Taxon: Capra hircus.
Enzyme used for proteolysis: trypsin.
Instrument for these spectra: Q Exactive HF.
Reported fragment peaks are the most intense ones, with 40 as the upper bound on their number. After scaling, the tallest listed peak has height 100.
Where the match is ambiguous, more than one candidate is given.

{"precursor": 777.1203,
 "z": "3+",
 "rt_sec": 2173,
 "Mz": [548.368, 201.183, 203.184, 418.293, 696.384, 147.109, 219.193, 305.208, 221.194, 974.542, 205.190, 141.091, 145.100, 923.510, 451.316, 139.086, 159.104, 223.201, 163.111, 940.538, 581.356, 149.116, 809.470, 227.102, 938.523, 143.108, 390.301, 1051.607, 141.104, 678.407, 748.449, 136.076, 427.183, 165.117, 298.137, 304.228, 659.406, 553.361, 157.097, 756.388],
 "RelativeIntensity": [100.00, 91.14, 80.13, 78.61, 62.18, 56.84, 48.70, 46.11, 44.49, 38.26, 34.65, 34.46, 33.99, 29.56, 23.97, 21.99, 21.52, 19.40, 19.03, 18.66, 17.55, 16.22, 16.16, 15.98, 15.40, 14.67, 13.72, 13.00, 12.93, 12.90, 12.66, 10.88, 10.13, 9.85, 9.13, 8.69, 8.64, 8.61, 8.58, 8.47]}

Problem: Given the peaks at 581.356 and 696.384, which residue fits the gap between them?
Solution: The residue matching the gap of 115.028 is aspartate (D), residue mass 115.027.

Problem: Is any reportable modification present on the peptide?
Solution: Yes (an iTRAQ 8-plex tag on the N-terminus, an iTRAQ 8-plex tag on K6 and an iTRAQ 8-plex tag on K12).

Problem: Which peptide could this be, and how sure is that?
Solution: (itraq8)-IYDLNK(itraq8)PEAEPK(itraq8)
Conf.: 99%
Next best: none

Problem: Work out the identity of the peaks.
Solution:
immonium Y	136.08
int. PEA	298.14
cleaved tag	305.21
a1	390.30
b1	418.29
int. PEAE	427.18
y1	451.32
y2	548.37
a2	553.36
b2	581.36
y3-H2O	659.41
b6^2	678.41
b3	696.38
y4	748.45
b4	809.47
b5	923.51
y6	974.54